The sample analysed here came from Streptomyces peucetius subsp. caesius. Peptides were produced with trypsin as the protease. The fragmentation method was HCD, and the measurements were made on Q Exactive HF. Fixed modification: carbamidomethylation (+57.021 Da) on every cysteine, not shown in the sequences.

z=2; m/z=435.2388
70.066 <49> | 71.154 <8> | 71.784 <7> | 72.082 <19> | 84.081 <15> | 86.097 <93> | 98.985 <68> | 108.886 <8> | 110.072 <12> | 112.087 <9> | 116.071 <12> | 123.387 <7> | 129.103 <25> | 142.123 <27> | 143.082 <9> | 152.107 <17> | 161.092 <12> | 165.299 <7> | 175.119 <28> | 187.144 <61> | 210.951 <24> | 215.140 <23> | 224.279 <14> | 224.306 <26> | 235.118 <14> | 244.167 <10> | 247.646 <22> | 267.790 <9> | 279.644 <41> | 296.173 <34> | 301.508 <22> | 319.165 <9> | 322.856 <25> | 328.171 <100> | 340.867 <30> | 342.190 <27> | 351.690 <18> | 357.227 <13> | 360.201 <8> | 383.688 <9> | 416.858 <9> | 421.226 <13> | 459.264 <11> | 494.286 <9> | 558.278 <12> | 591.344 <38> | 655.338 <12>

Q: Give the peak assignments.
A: 70.066 [imm. P] | 72.082 [imm. V] | 86.097 [imm. L/I] | 110.072 [imm. H] | 112.087 [imm. R-NH3] | 175.119 [y1] | 187.144 [a2] | 215.140 [b2] | 235.118 [int PH] | 247.646 [y4-CH4SO++] | 279.644 [y4++] | 296.173 [y5-CH4SO++] | 328.171 [y5++] | 357.227 [y3-CH4SO] | 421.226 [y3] | 494.286 [y4-CH4SO] | 558.278 [y4] | 655.338 [y5]

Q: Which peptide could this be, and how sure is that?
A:
#1 LTPHM[Oxidation]VR (good, 95%)